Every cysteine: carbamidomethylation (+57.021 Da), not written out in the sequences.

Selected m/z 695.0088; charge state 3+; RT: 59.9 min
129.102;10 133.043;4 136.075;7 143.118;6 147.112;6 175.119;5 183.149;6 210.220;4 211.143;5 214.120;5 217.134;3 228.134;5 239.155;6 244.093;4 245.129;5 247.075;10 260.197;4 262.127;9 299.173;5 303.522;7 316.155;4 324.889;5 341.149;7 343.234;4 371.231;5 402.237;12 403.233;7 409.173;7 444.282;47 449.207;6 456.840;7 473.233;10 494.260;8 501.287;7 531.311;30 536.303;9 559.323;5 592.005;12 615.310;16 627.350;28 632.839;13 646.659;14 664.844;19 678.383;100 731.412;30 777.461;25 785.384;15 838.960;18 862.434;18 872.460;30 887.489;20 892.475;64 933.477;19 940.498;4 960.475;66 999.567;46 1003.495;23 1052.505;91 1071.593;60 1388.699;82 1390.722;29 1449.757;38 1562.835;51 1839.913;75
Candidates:
1. KIEFNVNDACDVFSPSLK (high, 99%)
Modified residues: only the fixed ones; Elemental formula: C92H143N23O30S; Calculated mass: 2082.0092 Da; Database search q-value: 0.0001; Order not shown by the fragments: K1-E3, F4-V6, N7-D8, P15-S16
Ion assignments:
ion	m/z
y1-H2O+	129.102
imm C(cam)	133.043
y1+	147.112
y2+	260.197
a3+	343.234
b3+	371.231
y4+	444.282
y5+	531.311
b5-NH3+	615.310
y6+	678.383
b6+	731.412
y7+	777.461
y8+	892.475
b8+	960.475
y9+	1052.505

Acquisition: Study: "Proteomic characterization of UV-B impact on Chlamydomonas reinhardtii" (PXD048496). Material from Chlamydomonas reinhardtii was analysed. Protease used: trypsin. Which instrument? Q Exactive HF.